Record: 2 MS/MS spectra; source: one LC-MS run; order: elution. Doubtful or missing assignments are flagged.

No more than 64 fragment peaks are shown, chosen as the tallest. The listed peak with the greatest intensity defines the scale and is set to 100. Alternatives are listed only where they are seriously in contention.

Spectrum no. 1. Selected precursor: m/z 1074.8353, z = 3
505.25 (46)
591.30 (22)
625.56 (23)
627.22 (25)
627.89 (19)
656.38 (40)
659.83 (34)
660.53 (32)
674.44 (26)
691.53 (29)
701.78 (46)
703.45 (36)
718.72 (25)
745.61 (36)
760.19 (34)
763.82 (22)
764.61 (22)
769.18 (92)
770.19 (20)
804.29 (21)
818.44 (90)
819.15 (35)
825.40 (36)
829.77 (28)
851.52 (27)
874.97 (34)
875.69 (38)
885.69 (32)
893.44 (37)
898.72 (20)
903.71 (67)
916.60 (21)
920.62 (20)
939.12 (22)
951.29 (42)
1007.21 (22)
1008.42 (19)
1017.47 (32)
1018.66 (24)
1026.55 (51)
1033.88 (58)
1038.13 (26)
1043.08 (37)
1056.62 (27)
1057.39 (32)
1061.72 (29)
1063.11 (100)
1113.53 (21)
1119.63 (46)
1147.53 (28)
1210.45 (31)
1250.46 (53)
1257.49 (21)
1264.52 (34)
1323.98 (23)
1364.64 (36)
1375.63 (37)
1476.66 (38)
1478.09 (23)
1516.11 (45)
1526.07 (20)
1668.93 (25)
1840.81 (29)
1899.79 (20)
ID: DVMQNHLLQMLC(triox)LVAM(ox)EKPASTNSDDVR
Estimated probability: 40%
Competing matches: none
Precursor neutral mass: 3221.484 Da
Ions assigned:
y5 591.30
y12^2 659.83
y14^2 769.18
y15^2 818.44
y16^2 874.97
y8 893.44
b8 951.29
y18^2 1007.21
b17^2 1017.47
y10 or b9-H2O 1061.72
b10 1210.45
y24^2 1375.63
y17 1899.79

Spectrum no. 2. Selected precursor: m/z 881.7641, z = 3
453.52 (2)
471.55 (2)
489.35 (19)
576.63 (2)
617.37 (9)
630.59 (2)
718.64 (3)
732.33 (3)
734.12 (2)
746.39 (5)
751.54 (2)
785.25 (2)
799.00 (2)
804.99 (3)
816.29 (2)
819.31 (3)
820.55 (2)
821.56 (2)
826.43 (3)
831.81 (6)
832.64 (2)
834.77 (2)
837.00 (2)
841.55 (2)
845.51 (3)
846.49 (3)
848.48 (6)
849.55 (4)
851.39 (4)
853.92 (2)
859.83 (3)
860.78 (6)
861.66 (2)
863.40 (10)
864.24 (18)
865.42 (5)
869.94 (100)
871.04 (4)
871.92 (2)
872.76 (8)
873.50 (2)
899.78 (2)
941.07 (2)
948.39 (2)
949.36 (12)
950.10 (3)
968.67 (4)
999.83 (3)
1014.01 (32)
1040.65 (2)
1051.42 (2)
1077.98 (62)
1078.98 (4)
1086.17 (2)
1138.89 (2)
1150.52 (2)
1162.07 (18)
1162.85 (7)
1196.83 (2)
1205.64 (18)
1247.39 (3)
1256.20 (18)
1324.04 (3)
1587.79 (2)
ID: DVMQNHLLQMLC(cam)LVAMEKPASTN
Estimated probability: 90%
Competing matches: none
Mods: carbamidomethylation on C12; Explained intensity: 43%; Cleavages seen: 8 of 22; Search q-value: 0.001; Precursor neutral mass: 2642.270 Da
Ions assigned:
y5 489.35
y6 617.37
y7 746.39
b13^2 799.00
b14^2 848.48
y9 948.39
b16^2 949.36
b17^2 1014.01
b18^2 1077.98
b20^2 1162.07
b21^2 1205.64
b22^2 1256.20

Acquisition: Taxonomy: Homo sapiens. Sample details: strain: HEK293T; material: Flag-immunopurified G6PD from cells; genotype: G6PD site-specific acetyl-lysine K408; extract: in-gel trypsin digest of G6PD band. Proteins were cut into peptides with trypsin. Peptides were fragmented with CID and the spectra were recorded on LTQ Orbitrap. Fragments were measured at unit resolution, so match them within 0.5 m/z.